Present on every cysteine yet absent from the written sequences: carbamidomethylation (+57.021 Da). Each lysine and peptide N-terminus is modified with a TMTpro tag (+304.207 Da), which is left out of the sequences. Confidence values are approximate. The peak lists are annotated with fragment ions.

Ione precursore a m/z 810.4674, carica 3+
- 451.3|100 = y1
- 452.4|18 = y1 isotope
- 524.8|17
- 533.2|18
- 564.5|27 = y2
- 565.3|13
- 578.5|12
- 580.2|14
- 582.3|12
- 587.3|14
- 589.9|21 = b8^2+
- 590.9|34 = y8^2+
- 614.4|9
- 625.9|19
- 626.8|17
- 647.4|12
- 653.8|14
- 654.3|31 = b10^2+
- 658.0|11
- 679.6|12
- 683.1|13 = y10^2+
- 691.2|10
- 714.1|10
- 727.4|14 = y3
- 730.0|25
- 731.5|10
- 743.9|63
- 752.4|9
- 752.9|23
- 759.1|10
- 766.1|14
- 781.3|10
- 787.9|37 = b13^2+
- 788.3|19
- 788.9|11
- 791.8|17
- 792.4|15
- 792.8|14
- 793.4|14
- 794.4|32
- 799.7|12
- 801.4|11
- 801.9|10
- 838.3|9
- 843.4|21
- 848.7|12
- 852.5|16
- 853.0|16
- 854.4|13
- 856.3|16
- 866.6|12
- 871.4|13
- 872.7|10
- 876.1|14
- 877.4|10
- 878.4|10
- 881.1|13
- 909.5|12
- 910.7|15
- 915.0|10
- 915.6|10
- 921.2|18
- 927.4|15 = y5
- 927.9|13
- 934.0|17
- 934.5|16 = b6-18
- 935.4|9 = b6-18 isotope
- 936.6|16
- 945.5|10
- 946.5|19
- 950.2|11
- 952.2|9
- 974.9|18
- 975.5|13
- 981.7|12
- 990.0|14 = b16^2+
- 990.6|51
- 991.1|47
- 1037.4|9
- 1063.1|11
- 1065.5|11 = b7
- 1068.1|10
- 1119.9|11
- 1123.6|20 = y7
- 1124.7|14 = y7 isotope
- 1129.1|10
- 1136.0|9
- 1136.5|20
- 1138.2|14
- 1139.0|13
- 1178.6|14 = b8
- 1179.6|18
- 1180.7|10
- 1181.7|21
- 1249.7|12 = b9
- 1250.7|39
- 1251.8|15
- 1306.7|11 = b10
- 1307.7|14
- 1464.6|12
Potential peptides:
1. VQAFDSLLAGPVAEYLK (99%)
Monoisotopic mass: 2428.3863 Da; Share of listed intensity explained: 26%; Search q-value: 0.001; Protein: Adenylyl cyclase-associated protein 1 (CAP1, Q01518); Taxon: Homo sapiens; Measured neutral mass: 2428.380 Da; Cleavage: one end was not made by the enzyme

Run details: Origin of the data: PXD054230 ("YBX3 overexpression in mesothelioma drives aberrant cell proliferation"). Source organism: Homo sapiens. The protein sample was treated with trypsin for digestion. Instrument: Orbitrap Fusion Lumos; fragmentation: CID. Low-resolution MS/MS; allow 0.5 m/z on fragment masses.